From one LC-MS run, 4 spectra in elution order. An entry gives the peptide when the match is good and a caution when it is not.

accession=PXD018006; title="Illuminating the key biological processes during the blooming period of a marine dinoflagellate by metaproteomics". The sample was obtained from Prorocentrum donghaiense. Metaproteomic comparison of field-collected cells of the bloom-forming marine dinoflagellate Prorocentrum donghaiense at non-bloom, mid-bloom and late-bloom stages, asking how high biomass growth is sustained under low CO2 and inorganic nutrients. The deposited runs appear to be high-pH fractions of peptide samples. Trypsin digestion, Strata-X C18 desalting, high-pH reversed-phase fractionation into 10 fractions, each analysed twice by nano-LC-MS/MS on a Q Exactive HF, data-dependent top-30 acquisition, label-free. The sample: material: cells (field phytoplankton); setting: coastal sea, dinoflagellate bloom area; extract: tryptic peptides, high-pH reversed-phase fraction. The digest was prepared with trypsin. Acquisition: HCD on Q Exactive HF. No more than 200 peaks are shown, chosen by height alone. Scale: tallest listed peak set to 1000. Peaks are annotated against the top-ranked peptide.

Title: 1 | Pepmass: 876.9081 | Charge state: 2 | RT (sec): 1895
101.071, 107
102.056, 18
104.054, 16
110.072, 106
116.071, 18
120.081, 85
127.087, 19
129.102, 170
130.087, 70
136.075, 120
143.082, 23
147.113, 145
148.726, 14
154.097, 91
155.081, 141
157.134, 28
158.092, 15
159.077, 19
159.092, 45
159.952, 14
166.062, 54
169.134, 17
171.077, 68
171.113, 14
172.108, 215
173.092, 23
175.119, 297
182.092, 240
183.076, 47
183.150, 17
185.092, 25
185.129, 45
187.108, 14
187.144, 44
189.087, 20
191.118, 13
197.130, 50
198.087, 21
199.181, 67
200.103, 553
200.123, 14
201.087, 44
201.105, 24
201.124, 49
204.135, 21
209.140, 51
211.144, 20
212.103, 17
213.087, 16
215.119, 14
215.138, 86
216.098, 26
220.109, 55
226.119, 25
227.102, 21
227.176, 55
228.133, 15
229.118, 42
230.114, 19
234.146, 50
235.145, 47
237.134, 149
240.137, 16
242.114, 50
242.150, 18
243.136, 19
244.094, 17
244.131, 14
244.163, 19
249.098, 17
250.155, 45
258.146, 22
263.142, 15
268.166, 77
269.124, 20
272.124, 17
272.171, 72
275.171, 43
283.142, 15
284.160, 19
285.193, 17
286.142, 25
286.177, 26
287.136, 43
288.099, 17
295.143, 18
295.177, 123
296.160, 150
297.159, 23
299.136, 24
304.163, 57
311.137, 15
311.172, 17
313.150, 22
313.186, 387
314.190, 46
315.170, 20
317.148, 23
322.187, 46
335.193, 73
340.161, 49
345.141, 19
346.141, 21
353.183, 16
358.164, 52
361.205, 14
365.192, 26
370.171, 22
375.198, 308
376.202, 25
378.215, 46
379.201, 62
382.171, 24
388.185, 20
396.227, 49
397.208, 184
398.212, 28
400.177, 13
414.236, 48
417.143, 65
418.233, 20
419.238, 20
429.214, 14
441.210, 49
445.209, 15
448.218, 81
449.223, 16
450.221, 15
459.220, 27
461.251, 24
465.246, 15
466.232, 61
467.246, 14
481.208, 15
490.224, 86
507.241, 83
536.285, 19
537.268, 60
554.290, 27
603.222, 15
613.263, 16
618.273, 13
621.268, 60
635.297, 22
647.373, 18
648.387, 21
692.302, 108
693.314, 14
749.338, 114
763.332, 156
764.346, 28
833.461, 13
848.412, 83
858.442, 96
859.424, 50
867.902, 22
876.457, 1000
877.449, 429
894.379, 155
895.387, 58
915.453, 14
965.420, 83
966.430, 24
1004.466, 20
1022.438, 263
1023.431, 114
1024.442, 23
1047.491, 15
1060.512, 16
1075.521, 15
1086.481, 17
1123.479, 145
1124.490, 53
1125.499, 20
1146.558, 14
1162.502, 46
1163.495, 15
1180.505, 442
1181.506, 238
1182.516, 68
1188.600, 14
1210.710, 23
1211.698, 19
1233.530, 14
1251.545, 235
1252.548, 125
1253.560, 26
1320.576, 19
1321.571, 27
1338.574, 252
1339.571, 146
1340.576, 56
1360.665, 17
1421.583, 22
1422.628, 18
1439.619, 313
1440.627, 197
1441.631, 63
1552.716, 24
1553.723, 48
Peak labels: 200.103 is b(2), 1180.505 is y(12), 313.186 is b(3), 1439.619 is y(15), 375.198 is y(3), 175.119 is y(1), 1338.574 is y(14), 182.092 is b(2)-H2O, 1181.506 is y(12) isotope, 1251.545 is y(13), 172.108 is a(2), 1440.627 is y(15) isotope, 397.208 is b(4)-NH3, 296.160 is b(3)-NH3, 1339.571 is y(14) isotope, 1123.479 is y(11), 1252.548 is y(13) isotope, 295.177 is b(3)-H2O, 101.071 is a(1), 490.224 is y(4), 215.138 is int IT, 268.166 is int AIT-H2O, 1182.516 is y(12) 2nd isotope, 171.077 is int TS-H2O, 1441.631 is y(15) 2nd isotope, 304.163 is y(2), 1340.576 is y(14) 2nd isotope, 1124.490 is y(11) isotope, 197.130 is int IT-H2O, 396.227 is b(4)-H2O, 201.124 is int LD-CO, 414.236 is b(4), 1553.723 is y(16) isotope, 183.076 is b(2)-NH3, 1162.502 is y(12)-H2O, 314.190 is b(3) isotope, 185.129 is int AI, 187.144 is int IT-CO, 201.087 is int AE, 287.136 is y(2)-NH3, 229.118 is int LD, 157.134 is int AI-CO, 398.212 is b(4)-NH3 isotope, 554.290 is b(6)-H2O, 1321.571 is y(14)-NH3, 286.177 is int AIT, 1253.560 is y(13) 2nd isotope, 216.098 is int SAG, 376.202 is y(3) isotope, 201.105 is b(2) isotope, 1552.716 is y(16), 173.092 is int AE-CO, 143.082 is int AA, 867.902 is precursor-NH3++, 198.087 is int SAG-H2O, 1125.499 is y(11) 2nd isotope, 189.087 is int TS, 1320.576 is y(14)-H2O, 159.077 is int SA, 102.056 is Imm-E, 1422.628 is y(15)-NH3, 285.193 is a(3), 104.054 is Imm-M, 158.092 is y(1)-NH3, 915.453 is y(9)-CH4SO, 1233.530 is y(13)-H2O
Proposed peptide: QAITSAGSGSM[+15.9949]AALDAER picked at isotope +1 (90%)
Bonds covered: 10 of 17

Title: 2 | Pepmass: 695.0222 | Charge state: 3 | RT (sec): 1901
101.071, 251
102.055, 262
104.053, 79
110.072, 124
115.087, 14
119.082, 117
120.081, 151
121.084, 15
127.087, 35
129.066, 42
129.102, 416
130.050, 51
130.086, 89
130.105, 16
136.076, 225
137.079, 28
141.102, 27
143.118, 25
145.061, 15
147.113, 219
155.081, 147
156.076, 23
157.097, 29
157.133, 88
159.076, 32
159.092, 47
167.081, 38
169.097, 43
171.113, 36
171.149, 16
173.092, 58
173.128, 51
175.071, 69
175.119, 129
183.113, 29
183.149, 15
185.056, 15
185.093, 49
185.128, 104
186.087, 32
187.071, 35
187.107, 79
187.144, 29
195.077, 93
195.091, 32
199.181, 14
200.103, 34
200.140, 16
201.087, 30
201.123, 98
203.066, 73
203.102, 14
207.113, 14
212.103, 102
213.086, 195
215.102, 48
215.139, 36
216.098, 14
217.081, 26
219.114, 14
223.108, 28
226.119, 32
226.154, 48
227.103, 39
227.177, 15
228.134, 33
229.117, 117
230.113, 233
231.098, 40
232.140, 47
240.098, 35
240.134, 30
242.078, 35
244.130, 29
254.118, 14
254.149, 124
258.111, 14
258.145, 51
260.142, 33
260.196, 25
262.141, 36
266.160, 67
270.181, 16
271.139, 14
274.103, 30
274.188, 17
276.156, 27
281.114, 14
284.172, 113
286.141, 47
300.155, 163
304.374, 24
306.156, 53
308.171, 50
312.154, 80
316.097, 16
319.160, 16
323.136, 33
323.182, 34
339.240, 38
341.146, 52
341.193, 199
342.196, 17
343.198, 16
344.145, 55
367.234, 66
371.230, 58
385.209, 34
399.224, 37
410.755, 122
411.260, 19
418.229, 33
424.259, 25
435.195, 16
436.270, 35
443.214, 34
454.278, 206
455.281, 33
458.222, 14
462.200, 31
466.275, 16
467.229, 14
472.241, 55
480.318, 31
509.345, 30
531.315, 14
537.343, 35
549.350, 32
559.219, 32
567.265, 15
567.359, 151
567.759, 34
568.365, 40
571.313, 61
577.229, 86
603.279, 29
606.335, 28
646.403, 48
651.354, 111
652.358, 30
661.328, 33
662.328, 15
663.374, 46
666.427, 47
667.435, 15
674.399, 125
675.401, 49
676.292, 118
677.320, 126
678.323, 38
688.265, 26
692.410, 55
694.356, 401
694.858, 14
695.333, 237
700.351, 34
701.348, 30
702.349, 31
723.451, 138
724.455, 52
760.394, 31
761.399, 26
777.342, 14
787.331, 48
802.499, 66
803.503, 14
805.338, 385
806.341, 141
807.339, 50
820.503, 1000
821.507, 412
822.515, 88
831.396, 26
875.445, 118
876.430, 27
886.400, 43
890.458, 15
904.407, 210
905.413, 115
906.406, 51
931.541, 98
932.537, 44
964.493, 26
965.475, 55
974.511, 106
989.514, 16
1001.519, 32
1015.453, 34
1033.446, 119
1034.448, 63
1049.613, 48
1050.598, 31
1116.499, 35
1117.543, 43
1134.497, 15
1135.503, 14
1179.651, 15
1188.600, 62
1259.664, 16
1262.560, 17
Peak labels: 820.503 is y(8), 129.102 is y(1)-H2O, 821.507 is y(8) isotope, 805.338 is b(7), 102.055 is Imm-E, 101.071 is Imm-Q, 147.113 is y(1), 904.407 is b(8), 454.278 is y(4), 341.193 is y(3), 567.359 is y(5), 806.341 is b(7) isotope, 723.451 is y(7), 254.149 is int PGV, 110.072 is Imm-H, 410.755 is y(8)++, 1033.446 is b(9), 676.292 is b(6), 905.413 is b(8) isotope, 284.172 is y(2), 931.541 is y(9)-NH3, 130.086 is y(1)-NH3, 822.515 is y(8) 2nd isotope, 577.229 is b(5), 104.053 is Imm-M, 203.066 is b(2), 175.071 is a(2), 266.160 is y(2)-H2O, 367.234 is int PGVI, 1034.448 is b(9) isotope, 344.145 is int DVE, 472.241 is int KDVE, 724.455 is y(7) isotope, 308.171 is int LGH, 807.339 is b(7) 2nd isotope, 787.331 is b(7)-H2O, 1049.613 is y(10), 666.427 is y(6), 932.537 is y(9)-NH3 isotope, 886.400 is b(8)-H2O, 568.365 is y(5) isotope, 436.270 is y(4)-H2O, 537.343 is int PGVILG, 1116.499 is b(10)-H2O, 443.214 is int DVEV, 567.759 is b(10)++, 323.182 is y(3)-H2O, 455.281 is y(4) isotope, 559.219 is b(5)-H2O, 462.200 is b(4), 480.318 is int PGVIL, 411.260 is y(8)++ isotope, 1262.560 is b(11), 342.196 is y(3) isotope, 316.097 is b(3)-H2O, 466.275 is y(9)-NH3++, 343.198 is int KDV, 270.181 is int GVI, 130.105 is y(1)-H2O isotope, 185.056 is b(2)-H2O, 1134.497 is b(10), 667.435 is y(6) isotope, 458.222 is int VETQ, 1135.503 is b(10) isotope, 777.342 is a(7)
Proposed peptide: DSMKDVEVETQPGVILGHK picked at isotope +1 (99%)
Bonds covered: 16 of 18

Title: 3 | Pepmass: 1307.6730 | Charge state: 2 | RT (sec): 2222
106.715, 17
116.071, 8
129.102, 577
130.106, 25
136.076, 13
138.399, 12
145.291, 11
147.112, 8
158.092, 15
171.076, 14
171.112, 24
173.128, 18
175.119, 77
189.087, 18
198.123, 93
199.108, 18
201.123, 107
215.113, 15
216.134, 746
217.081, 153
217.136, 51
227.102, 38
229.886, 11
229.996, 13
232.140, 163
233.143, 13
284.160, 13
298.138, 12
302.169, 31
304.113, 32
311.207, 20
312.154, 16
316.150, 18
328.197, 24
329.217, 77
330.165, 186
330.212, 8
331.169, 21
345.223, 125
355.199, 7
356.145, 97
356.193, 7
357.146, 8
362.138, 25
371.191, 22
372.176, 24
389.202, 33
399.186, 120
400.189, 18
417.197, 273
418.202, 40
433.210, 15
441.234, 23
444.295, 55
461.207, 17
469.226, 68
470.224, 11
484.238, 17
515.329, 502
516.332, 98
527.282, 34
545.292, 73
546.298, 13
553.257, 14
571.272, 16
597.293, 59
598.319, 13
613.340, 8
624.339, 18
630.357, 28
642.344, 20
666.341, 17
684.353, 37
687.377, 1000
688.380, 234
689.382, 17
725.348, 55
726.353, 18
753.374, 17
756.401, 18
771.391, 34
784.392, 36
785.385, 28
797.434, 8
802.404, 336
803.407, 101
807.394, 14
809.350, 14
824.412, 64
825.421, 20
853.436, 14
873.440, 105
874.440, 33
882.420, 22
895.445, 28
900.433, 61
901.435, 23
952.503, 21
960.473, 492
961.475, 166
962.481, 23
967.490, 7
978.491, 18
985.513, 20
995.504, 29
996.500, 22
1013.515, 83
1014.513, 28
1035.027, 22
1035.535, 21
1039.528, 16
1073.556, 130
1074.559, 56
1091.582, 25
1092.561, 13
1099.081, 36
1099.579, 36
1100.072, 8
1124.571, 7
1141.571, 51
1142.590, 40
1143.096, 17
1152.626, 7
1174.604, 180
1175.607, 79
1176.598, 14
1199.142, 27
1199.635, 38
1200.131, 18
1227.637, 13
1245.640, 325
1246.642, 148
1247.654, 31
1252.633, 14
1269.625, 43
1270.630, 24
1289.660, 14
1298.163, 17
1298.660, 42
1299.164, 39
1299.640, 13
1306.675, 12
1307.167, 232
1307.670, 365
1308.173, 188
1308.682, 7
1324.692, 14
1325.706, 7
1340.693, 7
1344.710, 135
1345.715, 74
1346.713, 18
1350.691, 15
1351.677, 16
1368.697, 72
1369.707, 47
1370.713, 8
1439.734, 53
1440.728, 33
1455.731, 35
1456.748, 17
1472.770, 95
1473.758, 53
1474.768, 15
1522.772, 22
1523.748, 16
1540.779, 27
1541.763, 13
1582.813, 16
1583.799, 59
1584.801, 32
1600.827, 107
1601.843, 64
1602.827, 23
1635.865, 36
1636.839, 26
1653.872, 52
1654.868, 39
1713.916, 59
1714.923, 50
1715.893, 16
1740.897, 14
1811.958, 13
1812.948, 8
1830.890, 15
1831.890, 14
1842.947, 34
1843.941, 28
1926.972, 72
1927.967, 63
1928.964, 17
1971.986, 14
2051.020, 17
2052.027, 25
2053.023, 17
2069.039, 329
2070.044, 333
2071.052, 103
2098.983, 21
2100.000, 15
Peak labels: 687.377 is y(7), 216.134 is int SK, 515.329 is y(5), 960.473 is y(10), 1307.670 is precursor++ isotope, 802.404 is y(8), 2070.044 is y(20) isotope, 2069.039 is y(20), 1245.640 is y(13), 417.197 is b(4), 688.380 is y(7) isotope, 1307.167 is precursor++, 1308.173 is precursor++ 2nd isotope, 330.165 is b(3), 1174.604 is y(12), 961.475 is y(10) isotope, 232.140 is y(2), 217.081 is b(2), 1246.642 is y(13) isotope, 1344.710 is y(14), 1073.556 is y(11), 345.223 is y(3), 399.186 is b(4)-H2O, 1600.827 is y(16), 201.123 is int IS, 873.440 is y(9), 2071.052 is y(20) 2nd isotope, 803.407 is y(8) isotope, 516.332 is y(5) isotope, 356.145 is int PEE, 1472.770 is y(15), 198.123 is int SK-H2O, 1013.515 is b(9), 1175.607 is y(12) isotope, 175.119 is y(1), 329.217 is int ISK, 1345.715 is y(14) isotope, 545.292 is b(5), 1926.972 is b(18), 1368.697 is b(12), 469.226 is int PEEI, 1601.843 is y(16) isotope, 1927.967 is b(18) isotope, 900.433 is b(8), 1583.799 is y(16)-NH3, 1713.916 is y(17), 1074.559 is y(11) isotope, 444.295 is y(4), 725.348 is int PEEIQQ, 1439.734 is b(13), 1653.872 is b(15), 1141.571 is b(10), 217.136 is int SK isotope, 1714.923 is y(17) isotope, 1369.707 is b(12) isotope, 1269.625 is b(11), 1298.660 is precursor-NH3++, 418.202 is b(4) isotope, 1142.590 is y(22)++, 1299.164 is precursor-NH3++ isotope, 1654.868 is b(15) isotope, 1199.635 is y(23)++ isotope, 227.102 is int PE, 1099.081 is y(21)++, 1635.865 is b(15)-H2O, 784.392 is y(8)-H2O, 1099.579 is y(21)++ isotope, 1455.731 is y(15)-NH3, 527.282 is b(5)-H2O, 771.391 is b(7), 1842.947 is y(18), 1440.728 is b(13) isotope, 389.202 is a(4), 874.440 is y(9) isotope, 1584.801 is y(16)-NH3 isotope, 1247.654 is y(13) 2nd isotope, 302.169 is a(3), 995.504 is b(9)-H2O, 785.385 is y(8)-NH3, 1843.941 is y(18) isotope, 1014.513 is b(9) isotope, 630.357 is y(6), 1199.142 is y(23)++, 1540.779 is b(14), 1636.839 is b(15)-NH3, 2052.027 is y(20)-NH3, 171.112 is int VA, 328.197 is y(3)-NH3, 372.176 is int EEI, 1270.630 is b(11) isotope, 901.435 is b(8) isotope, 962.481 is y(10) 2nd isotope, 371.191 is int EIQ, 996.500 is b(9)-H2O isotope, 882.420 is b(8)-H2O, 1035.027 is y(20)++, 1522.772 is b(14)-H2O, 331.169 is b(3) isotope, 1035.535 is y(20)++ isotope, 642.344 is b(6), 985.513 is a(9), 311.207 is int ISK-H2O, 1200.131 is y(23)++ 2nd isotope, 316.150 is int DIS, 400.189 is b(4)-H2O isotope, 726.353 is int PEEIQQ isotope, 624.339 is b(6)-H2O, 173.128 is int IS-CO, 199.108 is int PE-CO, 189.087 is a(2), 1346.713 is y(14) 2nd isotope, 689.382 is y(7) 2nd isotope, 1298.163 is precursor-H2O++, 1143.096 is y(22)++ isotope, 2053.023 is y(20)-NH3 isotope, 753.374 is b(7)-H2O, 1928.964 is b(18) 2nd isotope, 484.238 is int KPEE, 2051.020 is y(20)-H2O, 1582.813 is y(16)-H2O, 312.154 is b(3)-H2O, 1523.748 is b(14)-NH3, 1351.677 is b(12)-NH3, 215.113 is y(2)-NH3, 1350.691 is b(12)-H2O, 158.092 is y(1)-NH3, 1971.986 is y(19), 1740.897 is b(16), 546.298 is b(5) isotope, 1227.637 is y(13)-H2O, 233.143 is y(2) isotope, 298.138 is int DIS-H2O, 1100.072 is y(21)++ 2nd isotope, 1370.713 is b(12) 2nd isotope, 357.146 is int PEE isotope, 356.193 is int QQV, 1308.682 is precursor++ 3rd isotope, 355.199 is int KPE
Proposed peptide: TDISKPEEIQQVATISAN[+0.9840]GDAVIGR picked at isotope +1 (90%)
Bonds covered: 23 of 24

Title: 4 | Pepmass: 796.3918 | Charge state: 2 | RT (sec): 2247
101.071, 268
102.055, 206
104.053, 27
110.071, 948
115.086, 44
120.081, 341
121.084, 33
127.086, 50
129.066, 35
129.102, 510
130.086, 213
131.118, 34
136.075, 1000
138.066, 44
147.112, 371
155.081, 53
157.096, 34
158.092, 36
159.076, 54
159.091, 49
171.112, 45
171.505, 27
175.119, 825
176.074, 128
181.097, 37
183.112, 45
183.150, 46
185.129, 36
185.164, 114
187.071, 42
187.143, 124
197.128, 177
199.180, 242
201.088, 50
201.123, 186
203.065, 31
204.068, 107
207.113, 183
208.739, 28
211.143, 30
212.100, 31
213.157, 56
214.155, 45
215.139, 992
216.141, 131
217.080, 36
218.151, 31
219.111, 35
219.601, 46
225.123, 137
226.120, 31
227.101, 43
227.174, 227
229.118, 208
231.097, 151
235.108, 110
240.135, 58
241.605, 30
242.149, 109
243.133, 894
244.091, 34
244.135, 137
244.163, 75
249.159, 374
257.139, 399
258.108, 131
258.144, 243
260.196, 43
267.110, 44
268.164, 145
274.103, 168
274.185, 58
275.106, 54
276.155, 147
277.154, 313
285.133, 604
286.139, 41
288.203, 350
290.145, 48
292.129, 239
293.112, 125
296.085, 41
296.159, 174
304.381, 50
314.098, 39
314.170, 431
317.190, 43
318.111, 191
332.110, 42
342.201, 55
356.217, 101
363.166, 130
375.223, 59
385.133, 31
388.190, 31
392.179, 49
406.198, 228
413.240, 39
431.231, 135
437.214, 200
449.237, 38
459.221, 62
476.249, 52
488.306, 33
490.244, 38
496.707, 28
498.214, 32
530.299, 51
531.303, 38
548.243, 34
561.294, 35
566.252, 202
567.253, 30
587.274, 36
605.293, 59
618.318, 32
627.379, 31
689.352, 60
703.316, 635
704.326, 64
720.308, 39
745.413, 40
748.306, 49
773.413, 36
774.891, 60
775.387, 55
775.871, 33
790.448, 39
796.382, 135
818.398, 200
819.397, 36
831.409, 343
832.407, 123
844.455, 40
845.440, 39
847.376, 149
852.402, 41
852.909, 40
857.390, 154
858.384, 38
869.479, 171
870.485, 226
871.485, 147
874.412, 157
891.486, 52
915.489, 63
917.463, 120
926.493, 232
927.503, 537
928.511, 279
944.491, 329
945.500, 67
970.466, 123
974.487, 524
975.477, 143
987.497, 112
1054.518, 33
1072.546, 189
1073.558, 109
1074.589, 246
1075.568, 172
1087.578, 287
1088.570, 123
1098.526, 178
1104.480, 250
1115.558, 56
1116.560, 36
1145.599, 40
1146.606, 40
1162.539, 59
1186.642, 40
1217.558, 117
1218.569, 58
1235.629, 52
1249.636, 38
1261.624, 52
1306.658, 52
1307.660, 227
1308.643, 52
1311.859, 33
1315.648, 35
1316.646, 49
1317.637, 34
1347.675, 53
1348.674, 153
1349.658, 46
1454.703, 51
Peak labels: -
Proposed peptide: no confident match